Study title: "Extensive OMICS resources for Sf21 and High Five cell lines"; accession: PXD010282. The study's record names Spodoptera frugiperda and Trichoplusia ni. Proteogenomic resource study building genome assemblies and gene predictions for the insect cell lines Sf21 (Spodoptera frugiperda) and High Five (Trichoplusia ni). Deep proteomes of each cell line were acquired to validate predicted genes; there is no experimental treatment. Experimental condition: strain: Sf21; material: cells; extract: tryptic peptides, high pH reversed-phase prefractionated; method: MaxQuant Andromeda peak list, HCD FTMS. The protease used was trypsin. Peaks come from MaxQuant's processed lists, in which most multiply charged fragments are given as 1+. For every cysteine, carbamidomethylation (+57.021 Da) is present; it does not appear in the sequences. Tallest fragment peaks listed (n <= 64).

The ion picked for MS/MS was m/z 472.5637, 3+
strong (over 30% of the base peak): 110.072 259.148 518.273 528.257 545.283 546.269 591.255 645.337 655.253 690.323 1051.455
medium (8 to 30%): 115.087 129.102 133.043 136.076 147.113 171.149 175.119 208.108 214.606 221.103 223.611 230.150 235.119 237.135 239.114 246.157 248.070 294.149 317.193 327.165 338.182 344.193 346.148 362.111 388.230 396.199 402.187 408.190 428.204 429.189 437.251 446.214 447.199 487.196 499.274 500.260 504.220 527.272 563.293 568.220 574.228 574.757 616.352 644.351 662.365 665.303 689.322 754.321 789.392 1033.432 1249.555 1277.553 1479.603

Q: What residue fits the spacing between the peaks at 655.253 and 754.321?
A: The match is valine (V): gap 99.068, residue mass 99.068.

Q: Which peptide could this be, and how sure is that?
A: QPHTVVVSCNM[Oxidation]K, probability 0.99

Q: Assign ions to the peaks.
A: 591.255 = y5-CH4SO, 655.253 = y5, 546.269 = b5-NH3, 545.283 = b5-H2O, 110.072 = immonium H, 645.337 = b6-NH3, 690.323 = y6-CH4SO, 644.351 = b6-H2O, 129.102 = y1-H2O, 754.321 = y6, 447.199 = b4-NH3, 568.220 = y4, 504.220 = y4-CH4SO, 408.190 = y3, 294.149 = y2, 563.293 = b5, 344.193 = y3-CH4SO, 223.611 = b4-H2O²⁺, 437.251 = internal HTVV, 446.214 = b4-H2O, 338.182 = internal HTV, 662.365 = b6, 346.148 = b3-NH3, 147.113 = y1, 208.108 = b2-H2O, 789.392 = y7-CH4SO, 230.150 = y2-CH4SO, 362.111 = internal SCN, 133.043 = immonium C(cam)

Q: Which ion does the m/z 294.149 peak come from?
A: You are looking at y2 at m/z 294.149, which corresponds to the last 2 residues (MK), charge 1+.

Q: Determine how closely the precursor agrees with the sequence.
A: Taking 472.5638 as the calculated m/z, the error equals -0.3 ppm.

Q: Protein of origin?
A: Developmentally-regulated GTP-binding protein 2 (LOC118264348, A0A2H1VPR7, Spodoptera frugiperda), residues 262 to 273.

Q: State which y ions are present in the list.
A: y1, y2, y3, y4, y5 and y6.